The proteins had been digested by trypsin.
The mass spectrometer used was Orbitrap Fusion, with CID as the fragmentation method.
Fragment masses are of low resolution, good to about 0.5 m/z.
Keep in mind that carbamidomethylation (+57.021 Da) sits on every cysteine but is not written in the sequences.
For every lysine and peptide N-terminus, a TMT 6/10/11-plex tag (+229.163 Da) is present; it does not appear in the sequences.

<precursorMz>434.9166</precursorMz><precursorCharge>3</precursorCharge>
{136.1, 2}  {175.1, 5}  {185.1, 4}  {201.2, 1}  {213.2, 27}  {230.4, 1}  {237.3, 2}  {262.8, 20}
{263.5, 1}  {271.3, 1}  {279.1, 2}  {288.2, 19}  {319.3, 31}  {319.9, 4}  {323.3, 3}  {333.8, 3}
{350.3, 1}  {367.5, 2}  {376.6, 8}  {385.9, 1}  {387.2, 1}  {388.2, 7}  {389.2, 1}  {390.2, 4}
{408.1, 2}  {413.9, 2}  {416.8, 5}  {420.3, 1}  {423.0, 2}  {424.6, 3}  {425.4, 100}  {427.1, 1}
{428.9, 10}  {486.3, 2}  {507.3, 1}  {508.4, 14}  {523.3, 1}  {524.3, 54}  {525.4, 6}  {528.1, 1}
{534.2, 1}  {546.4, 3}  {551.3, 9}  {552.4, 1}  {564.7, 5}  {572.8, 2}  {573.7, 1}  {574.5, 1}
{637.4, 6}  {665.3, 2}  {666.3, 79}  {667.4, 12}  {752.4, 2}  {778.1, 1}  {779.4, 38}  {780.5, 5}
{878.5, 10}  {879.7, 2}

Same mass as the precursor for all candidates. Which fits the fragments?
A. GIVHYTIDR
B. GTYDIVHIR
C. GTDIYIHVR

Candidate B. Matches among the b and y ions: 6 for A, 17 for B and 7 for C.

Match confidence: very high
Fragment assignments:
175.1,y1
213.2,y3(2+) or y5(3+)
262.8,y4(2+)
288.2,y2
319.3,y5(2+)
376.6,y6(2+)
388.2,b2
389.2,b2 M+1
390.2,b5(2+)
425.4,y3
428.9,prec-H2O(3+)
508.4,b7(2+)
524.3,y4
525.4,y4 M+1
551.3,b3
552.4,b3 M+1
564.7,b8(2+)
637.4,y5
666.3,b4
667.4,b4 M+1
752.4,y6
779.4,b5
780.5,b5 M+1
878.5,b6